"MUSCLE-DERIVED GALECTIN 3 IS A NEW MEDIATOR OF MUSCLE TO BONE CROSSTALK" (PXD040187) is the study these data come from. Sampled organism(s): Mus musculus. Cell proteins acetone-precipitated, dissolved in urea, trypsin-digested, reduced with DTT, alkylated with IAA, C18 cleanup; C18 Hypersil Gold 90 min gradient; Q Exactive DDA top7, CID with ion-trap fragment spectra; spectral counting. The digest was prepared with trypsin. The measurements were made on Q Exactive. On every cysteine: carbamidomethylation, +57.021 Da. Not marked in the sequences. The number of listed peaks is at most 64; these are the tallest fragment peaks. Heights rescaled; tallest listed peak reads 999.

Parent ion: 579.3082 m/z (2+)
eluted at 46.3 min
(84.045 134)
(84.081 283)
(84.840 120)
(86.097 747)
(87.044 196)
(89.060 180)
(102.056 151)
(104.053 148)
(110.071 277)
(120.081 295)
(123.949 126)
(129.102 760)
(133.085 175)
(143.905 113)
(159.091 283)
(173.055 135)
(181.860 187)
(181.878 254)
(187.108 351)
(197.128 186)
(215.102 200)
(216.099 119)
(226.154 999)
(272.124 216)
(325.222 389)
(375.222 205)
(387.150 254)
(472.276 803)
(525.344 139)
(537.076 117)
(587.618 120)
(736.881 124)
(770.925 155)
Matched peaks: 472.276 y4, 86.097 imm L/I, 325.222 internal-PKV, 84.081 imm K-NH3, 387.150 b4, 272.124 b3, 375.222 y3, 102.056 imm E, 173.055 b2, 84.045 imm E-H2O
Peptide candidates:
1. GDVDVSLPKVE [high, 99%]
Modifications: none
Chemical formula: C50H84N12O19
Monoisotopic mass: 1156.5976 Da
Precursor mass error: +3.7 ppm
Share of listed intensity explained: 37%
Bonds covered: 5 of 10
Source protein: AHNAK nucleoprotein (Ahnak, E9Q616)
Organism: Mus musculus
Residues the ladder does not order: G1-D2, V5-L7, K9-E11